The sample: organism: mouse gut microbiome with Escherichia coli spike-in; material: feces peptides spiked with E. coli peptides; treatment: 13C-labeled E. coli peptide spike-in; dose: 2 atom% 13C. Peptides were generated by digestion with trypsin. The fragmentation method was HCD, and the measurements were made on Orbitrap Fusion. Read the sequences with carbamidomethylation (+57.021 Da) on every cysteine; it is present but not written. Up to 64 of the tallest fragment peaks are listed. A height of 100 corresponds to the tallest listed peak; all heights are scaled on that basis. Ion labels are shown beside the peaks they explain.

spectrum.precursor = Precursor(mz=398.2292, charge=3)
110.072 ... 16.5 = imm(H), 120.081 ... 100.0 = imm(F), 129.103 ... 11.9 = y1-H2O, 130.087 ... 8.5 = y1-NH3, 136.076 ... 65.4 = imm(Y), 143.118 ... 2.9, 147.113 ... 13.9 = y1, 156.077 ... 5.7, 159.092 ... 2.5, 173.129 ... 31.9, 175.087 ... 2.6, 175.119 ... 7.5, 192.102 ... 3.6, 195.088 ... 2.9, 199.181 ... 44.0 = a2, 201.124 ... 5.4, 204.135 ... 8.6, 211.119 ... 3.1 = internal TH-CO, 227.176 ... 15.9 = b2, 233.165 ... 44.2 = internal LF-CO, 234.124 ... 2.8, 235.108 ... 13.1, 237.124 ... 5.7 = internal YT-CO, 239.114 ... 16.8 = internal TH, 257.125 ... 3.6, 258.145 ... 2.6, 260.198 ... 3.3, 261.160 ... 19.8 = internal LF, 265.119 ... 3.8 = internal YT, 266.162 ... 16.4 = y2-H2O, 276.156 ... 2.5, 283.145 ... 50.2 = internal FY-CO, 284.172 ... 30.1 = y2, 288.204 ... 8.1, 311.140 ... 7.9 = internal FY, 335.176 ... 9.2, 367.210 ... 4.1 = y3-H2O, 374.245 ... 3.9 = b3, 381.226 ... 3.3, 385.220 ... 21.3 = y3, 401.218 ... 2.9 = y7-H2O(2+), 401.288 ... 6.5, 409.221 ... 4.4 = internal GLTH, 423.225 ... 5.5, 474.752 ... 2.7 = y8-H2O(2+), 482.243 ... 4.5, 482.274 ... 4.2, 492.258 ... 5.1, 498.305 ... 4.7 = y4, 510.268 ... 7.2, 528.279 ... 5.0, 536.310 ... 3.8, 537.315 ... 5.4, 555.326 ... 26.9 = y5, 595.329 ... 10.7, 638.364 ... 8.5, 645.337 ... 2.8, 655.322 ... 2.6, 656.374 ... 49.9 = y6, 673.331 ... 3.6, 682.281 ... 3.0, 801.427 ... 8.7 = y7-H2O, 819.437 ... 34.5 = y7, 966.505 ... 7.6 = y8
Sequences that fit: {"ILFYTGLTHK": 0.99}
Explained intensity: 76% | Bonds covered: 8 of 9 | Residues the ladder does not order: none